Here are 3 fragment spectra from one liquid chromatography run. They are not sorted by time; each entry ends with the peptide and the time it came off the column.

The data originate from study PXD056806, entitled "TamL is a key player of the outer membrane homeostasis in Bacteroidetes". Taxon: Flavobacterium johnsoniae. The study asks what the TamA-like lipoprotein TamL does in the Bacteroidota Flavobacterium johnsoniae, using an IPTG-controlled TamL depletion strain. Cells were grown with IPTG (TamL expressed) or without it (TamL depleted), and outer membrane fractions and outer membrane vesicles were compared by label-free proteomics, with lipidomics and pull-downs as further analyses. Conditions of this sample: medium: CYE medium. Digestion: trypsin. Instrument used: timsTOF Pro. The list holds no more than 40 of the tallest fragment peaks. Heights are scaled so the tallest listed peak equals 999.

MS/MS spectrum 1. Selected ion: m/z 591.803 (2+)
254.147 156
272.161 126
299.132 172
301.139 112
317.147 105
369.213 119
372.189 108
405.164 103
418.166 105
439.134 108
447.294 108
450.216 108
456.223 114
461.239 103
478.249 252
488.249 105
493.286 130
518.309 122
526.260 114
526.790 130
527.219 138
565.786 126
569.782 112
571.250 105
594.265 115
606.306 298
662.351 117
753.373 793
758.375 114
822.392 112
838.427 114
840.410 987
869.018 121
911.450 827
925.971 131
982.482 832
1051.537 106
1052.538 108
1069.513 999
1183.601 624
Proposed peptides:
#1 ISAASFQETTK: confident
Peak labels: 1069.51 y10, 840.41 y7, 982.48 y9, 911.45 y8, 753.37 y6, 606.31 y5, 478.25 y4, 254.15 b3-H2O, 272.16 b3, 456.22 y8²⁺, 526.26 y10-H2O²⁺, 822.39 y7-H2O, 317.15 int(SAAS)
RT (min): 55.8

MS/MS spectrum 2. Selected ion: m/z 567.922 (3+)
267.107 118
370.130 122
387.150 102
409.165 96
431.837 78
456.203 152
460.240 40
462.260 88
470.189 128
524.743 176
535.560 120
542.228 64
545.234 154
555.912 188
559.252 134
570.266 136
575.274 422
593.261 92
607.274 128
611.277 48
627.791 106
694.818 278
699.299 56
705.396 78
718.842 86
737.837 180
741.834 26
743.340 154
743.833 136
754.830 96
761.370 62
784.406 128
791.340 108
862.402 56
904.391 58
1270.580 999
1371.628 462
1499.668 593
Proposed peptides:
#1 DNTTGVDHTWN(deam)GVER: fairly confident
Peak labels: 1270.58 y11, 1371.63 y12, 575.27 y5, 743.34 y6-H2O, 607.27 y10²⁺, 761.37 y6, 862.40 y7
RT (min): 27.7

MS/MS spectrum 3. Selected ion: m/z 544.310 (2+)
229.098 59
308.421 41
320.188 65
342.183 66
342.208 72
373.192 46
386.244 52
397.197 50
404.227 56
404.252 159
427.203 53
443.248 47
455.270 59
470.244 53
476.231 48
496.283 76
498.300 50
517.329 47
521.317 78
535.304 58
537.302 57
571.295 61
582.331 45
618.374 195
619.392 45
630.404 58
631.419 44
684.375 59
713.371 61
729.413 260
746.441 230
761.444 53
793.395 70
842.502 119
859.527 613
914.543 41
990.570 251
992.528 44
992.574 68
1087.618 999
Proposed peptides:
#1 PMIQTIGSLK: confident
Peak labels: 1087.62 precursor, 859.53 y8, 729.41 y7-NH3, 990.57 y9, 746.44 y7, 618.37 y6, 404.25 y4, 842.50 y8-NH3, 342.18 b3, 571.30 b5, 229.10 b2, 684.38 b6, 535.30 precursor-H2O²⁺, 470.24 b4, 386.24 y4-H2O, 517.33 y5, 373.19 int(MIQ)
RT (min): 72.7